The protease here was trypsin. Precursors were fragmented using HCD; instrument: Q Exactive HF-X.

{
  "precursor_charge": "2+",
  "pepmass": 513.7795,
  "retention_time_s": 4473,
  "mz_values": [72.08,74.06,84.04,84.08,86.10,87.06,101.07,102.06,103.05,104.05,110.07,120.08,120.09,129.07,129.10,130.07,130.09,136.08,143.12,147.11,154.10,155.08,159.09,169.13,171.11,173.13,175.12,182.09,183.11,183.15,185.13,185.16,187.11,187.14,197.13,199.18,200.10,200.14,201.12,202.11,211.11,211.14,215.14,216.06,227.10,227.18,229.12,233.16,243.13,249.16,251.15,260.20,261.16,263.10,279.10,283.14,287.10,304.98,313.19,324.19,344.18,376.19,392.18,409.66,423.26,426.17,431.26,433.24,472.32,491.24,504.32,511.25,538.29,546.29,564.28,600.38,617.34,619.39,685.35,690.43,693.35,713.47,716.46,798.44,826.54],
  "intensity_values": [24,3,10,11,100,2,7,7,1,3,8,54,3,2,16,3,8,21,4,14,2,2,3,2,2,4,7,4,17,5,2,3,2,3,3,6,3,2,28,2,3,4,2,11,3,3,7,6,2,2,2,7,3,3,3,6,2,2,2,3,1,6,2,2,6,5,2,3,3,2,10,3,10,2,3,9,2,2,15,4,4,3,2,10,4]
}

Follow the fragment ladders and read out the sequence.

The 2+ precursor at m/z 513.7795 corresponds to a neutral mass of 1025.544 Da.

The y-ion series, read from the C-terminus, with a start of 19.018 (water plus a proton):
y1 147.11: +128.09 = K
y2 260.20: +113.09 = L/I
y3 423.26: +163.06 = Y
y4 538.29: +115.03 = D
y5 685.35: +147.06 = F
y6 798.44: +113.09 = L/I
What remains between the final y ion and the whole peptide (MH+)? 228.11 = possibly D + L/I, or E + V, or M + P

That gives [228.11]LFDYLK; these steps do not settle the rest. L is written for L/I.

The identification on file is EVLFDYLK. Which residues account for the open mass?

EV weighs 228.111, for the gap of 228.11.
The whole peptide comes to 1025.543 Da, against 1025.544 measured.

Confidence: 99%
Ions assigned: 147.11 y1; 260.20 y2; 423.26 y3; 538.29 y4; 685.35 y5; 798.44 y6; 229.12 b2; 129.10 y1-H2O; 130.09 y1-NH3; 211.11 b2-H2O; 324.19 b3-H2O; 102.06 a1; 201.12 a2; 233.16 internal LF-CO; 261.16 internal LF; 263.10 internal FD; 279.10 internal DY; 376.19 internal LFD; 392.18 internal DYL; 426.17 internal FDY; 72.08 imm. V; 84.04 imm. E-H2O; 84.08 imm. K-NH3; 86.10 imm. L/I; 120.08 imm. F; 136.08 imm. Y
Looks chimeric with: QALIQLLAR [z=2] - 175.12 y1; 200.10 b2; 313.19 b3; 472.32 y4; 600.38 y5; 713.47 y6; 826.54 y7